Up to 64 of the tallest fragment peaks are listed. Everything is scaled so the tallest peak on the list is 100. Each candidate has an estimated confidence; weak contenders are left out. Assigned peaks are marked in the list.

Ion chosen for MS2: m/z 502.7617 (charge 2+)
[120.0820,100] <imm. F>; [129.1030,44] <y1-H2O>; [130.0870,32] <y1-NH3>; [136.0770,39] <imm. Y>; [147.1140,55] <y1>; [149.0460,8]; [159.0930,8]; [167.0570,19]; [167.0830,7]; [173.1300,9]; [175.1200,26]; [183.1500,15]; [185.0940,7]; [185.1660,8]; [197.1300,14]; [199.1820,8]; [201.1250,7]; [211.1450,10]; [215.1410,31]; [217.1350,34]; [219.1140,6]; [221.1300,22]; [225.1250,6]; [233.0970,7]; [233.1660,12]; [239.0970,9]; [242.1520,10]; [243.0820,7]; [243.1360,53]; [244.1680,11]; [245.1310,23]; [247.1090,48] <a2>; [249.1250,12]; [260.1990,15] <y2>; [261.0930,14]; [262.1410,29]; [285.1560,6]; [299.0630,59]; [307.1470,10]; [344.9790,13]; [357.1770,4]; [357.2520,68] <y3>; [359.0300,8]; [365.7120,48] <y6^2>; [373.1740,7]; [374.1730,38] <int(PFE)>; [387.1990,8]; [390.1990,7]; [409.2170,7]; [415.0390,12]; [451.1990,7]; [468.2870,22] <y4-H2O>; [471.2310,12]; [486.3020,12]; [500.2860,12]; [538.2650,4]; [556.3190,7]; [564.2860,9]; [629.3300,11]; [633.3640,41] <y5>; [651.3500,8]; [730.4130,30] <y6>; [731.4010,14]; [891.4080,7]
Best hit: [-17.0265]-QYPFEPLK
Match probability: 99%
Modified residues: cyclisation to pyroglutamate on the N-terminus
Molecular formula: C50H69N9O13
Theoretical neutral mass: 1003.5015 Da
Precursor mass error: +7.3 ppm
Intensity explained: 46%
Bonds covered: 5 of 7
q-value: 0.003
Precursor neutral mass: 1003.509 Da

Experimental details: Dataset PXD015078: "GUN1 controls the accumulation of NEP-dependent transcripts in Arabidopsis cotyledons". This one is from Arabidopsis thaliana. Sample conditions: strain: Col-0; genotype: wild type; material: seedlings (cotyledons); treatment: lincomycin; time: 6 days after sowing; extract: soluble protein fraction. Proteins were subjected to digestion with trypsin. Data were collected on Q Exactive.